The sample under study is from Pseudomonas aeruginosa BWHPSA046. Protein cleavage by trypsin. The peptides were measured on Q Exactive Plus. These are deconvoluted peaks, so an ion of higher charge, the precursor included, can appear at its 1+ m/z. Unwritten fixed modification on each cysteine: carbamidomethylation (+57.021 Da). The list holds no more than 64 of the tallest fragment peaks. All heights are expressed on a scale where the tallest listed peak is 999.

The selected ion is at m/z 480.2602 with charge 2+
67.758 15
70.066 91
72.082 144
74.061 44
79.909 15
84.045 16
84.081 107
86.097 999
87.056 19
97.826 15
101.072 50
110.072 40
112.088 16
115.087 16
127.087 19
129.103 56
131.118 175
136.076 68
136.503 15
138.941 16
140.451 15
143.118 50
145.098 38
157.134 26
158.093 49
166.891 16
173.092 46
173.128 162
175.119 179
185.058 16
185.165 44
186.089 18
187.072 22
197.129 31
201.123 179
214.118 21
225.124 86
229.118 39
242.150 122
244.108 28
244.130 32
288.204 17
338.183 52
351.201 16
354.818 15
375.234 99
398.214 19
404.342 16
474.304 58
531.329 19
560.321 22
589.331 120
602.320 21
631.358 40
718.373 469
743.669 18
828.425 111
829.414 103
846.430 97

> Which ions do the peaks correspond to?
mz,ion
175.119,y1 +R
288.204,y2 +L
375.234,y3 +S
474.304,y4 +V
589.331,y5 +D
718.373,y6 +E
846.430,y7 +Q
242.150,b2 +LQ
158.093,y1-NH3
828.425,y7-H2O
829.414,y7-NH3
225.124,b2-NH3
173.128,int SL-CO
201.123,int SL
72.082,imm. V
84.045,imm. E-H2O
86.097,imm. L/I
101.072,imm. Q
112.088,imm. R-NH3

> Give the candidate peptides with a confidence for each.
LQEDVSLR [0.99]

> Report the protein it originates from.
Cyclic di-GMP phosphodiesterase PA2567 (PA2567, Q9I0R8), residues 180 to 187.